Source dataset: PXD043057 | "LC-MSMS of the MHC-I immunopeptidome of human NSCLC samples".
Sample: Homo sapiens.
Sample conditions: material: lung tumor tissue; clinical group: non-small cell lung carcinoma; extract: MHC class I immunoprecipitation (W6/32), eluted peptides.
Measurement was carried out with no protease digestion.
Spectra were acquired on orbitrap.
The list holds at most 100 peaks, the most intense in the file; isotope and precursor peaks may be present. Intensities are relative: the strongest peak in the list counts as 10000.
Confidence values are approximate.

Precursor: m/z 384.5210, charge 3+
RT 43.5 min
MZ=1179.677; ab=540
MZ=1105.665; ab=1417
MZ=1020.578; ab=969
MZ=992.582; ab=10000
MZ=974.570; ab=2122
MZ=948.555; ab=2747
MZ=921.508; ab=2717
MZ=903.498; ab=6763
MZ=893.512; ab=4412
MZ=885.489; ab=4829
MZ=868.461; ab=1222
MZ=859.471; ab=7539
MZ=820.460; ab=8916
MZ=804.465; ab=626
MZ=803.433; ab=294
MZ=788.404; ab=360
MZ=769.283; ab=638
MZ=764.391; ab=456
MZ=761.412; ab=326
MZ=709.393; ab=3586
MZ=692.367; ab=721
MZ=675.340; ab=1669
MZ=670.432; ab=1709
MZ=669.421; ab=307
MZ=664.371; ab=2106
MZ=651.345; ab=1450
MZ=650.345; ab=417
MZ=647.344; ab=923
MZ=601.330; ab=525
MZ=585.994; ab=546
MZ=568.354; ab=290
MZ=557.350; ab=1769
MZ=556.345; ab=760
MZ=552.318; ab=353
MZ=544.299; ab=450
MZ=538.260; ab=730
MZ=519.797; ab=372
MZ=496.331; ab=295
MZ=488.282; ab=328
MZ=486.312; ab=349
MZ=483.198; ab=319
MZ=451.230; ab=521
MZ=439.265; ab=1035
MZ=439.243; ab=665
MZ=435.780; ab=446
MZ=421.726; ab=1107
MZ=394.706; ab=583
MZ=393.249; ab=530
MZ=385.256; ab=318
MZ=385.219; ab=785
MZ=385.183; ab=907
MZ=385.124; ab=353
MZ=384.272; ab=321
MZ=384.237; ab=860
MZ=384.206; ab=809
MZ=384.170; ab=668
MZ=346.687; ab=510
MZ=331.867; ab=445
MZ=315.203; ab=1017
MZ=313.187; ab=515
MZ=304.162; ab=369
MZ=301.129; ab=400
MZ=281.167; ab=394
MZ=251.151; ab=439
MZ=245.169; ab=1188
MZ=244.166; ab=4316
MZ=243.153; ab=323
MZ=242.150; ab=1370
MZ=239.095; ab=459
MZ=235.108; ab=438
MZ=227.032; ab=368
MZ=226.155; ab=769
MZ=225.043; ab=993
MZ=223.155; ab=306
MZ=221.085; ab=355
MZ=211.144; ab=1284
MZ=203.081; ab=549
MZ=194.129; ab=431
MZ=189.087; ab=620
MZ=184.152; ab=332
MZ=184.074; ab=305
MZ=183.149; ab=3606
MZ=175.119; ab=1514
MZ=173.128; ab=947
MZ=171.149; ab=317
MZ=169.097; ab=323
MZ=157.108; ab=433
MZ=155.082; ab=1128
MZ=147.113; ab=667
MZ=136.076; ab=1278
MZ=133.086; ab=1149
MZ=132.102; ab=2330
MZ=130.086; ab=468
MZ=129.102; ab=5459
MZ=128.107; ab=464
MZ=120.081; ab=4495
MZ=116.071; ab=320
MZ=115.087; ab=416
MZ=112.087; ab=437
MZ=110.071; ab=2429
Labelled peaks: 110.07 imm. H; 112.09 imm. R-NH3; 120.08 imm. F; 136.08 imm. Y; 157.11 y1-H2O; 175.12 y1; 304.16 y2; 394.71 y6^2+; 451.23 y3; 483.20 b4-H2O; 538.26 y4; 651.35 y5; 788.40 y6
Potential peptides:
* EAYHLSFER, probability 90%
Mods: none | Elemental formula: C52H74N14O16 | From protein: Ankyrin repeat domain-containing protein 27 (ANKRD27, Q96NW4) | Residues: 615-623 | Organism: Homo sapiens